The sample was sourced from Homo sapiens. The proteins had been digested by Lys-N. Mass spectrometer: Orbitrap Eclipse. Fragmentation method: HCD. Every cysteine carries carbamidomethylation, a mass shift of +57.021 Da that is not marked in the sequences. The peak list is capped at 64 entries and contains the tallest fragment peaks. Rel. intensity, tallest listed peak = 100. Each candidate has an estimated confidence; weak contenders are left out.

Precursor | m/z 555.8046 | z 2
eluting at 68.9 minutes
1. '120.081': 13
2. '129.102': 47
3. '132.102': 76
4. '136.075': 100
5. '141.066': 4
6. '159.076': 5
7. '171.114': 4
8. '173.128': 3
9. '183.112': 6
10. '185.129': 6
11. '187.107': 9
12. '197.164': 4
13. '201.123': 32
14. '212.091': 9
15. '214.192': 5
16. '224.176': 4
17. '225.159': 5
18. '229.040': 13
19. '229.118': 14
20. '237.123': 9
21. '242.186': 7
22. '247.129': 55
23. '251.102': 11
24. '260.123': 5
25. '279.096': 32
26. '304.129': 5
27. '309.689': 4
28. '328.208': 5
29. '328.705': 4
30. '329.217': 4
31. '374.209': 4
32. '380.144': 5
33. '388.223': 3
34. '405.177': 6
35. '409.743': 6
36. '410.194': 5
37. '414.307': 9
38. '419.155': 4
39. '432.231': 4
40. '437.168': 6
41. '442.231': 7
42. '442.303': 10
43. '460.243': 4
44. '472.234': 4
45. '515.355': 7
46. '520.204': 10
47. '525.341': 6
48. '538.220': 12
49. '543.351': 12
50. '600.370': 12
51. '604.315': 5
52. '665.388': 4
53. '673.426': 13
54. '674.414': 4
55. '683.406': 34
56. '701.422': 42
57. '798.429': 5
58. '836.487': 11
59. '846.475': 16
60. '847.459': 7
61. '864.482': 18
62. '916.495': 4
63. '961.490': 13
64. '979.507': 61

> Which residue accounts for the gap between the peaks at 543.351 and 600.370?
Taking the difference yields 57.019, in agreement with glycine (G), residue mass 57.021.

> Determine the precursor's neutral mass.
1109.595 Da, the result of (m/z minus 1.00728) times 2.

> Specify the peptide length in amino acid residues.
Length: 10 residues.

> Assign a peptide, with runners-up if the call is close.
KLSITGTYDL (prob. 99%)

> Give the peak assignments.
132.102 = y1, 136.075 = imm. Y, 141.066 = internal TG-H2O, 159.076 = internal TG, 173.128 = internal LS-CO, 183.112 = internal LS-H2O, 201.123 = internal LS, 214.192 = a2, 224.176 = b2-H2O, 225.159 = b2-NH3, 229.118 = y2-H2O, 242.186 = b2, 247.129 = y2, 251.102 = internal YD-CO, 260.123 = internal TGT, 279.096 = internal YD, 329.217 = b3, 380.144 = internal TYD, 410.194 = y3, 414.307 = a4, 437.168 = internal GTYD, 442.303 = b4, 515.355 = a5, 525.341 = b5-H2O, 543.351 = b5, 600.370 = b6, 673.426 = a7, 683.406 = b7-H2O, 701.422 = b7, 836.487 = a8, 846.475 = b8-H2O, 847.459 = b8-NH3, 864.482 = b8, 961.490 = b9-H2O, 979.507 = b9

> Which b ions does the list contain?
b2, b3, b4, b5, b6, b7, b8 and b9.